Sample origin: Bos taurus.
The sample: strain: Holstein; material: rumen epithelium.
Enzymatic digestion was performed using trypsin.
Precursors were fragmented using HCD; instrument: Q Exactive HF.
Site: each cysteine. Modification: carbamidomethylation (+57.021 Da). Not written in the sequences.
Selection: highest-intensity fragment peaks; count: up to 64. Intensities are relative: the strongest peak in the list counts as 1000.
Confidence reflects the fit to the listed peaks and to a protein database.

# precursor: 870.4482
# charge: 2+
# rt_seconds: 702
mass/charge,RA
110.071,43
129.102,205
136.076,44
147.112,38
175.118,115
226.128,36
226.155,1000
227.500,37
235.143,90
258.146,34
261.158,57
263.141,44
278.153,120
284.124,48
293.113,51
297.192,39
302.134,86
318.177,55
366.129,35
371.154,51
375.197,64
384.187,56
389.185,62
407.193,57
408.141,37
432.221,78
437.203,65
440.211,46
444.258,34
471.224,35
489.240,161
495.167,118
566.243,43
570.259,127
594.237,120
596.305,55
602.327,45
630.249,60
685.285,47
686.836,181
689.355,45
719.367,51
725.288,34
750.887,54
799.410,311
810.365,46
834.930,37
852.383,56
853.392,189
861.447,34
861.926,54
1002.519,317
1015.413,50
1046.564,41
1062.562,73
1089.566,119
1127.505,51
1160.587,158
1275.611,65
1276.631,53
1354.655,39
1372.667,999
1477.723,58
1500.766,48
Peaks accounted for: 175.118 = y1 | 444.258 = y4 | 719.367 = y7 | 1002.519 = y10 | 1160.587 = y12 | 1275.611 = y13 | 1372.667 = y14 | 686.836 = y14(2+) | 1500.766 = y15 | 750.887 = y15(2+) | 799.410 = y16(2+) | 834.930 = y17(2+) | 1354.655 = y14-H2O | 861.447 = parent-H2O(2+) | 861.926 = parent-NH3(2+) | 284.124 = PDA internal | 297.192 = APK internal | 371.154 = PDAS internal | 596.305 = PKPDAS internal
Matches: {"AAPKPDASPSVSSTPATR": "near certain, 99%"}
Mods: none
Formula: C73H122N22O27
Calculated mass: 1738.8850 Da
Share of listed intensity explained: 40%
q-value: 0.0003
Protein: Treacle ribosome biosis factor 1 (TCOF1, E1BHU1)
Location: 1198-1215
Measured neutral mass: 1738.882 Da
Stretches of unproven order: A7-S8, P9-V11, S12-T14, P15-T17